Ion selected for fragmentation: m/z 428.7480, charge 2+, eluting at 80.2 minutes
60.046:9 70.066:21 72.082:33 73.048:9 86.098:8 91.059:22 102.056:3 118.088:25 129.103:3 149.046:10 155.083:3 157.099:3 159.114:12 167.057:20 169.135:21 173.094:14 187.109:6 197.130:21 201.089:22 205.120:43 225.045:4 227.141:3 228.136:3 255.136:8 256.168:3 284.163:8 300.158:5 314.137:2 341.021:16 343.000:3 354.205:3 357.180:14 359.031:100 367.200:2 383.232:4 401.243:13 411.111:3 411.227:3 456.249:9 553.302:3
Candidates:
1. AEVGVPVSV	99%
Modifications: none; Molecular formula: C38H65N9O13; Backbone bonds with an ion: 7 of 8; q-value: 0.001; Organism: Homo sapiens
Fragment annotation: 118.088 y1 | 205.120 y2 | 401.243 y4 | 201.089 b2 | 300.158 b3 | 357.180 b4 | 456.249 b5 | 553.302 b6 | 187.109 y2-H2O | 383.232 y4-H2O | 173.094 a2 | 129.103 int. VG-CO | 157.099 int. VG | 169.135 int. VP-CO | 197.130 int. VP | 256.168 int. VGV | 284.163 int. PVS | 60.046 immonium S | 70.066 immonium P | 72.082 immonium V | 102.056 immonium E

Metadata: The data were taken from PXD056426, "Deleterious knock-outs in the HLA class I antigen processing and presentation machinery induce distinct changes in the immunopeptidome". The origin of the sample is Homo sapiens. Recorded for this sample: strain: HAP1; material: cultured cells; extract: HLA class I immunopeptides (W6/32 immunoprecipitation). Enzyme field: none; sample not digested. Recorded with HCD fragmentation (instrument: Q Exactive HF).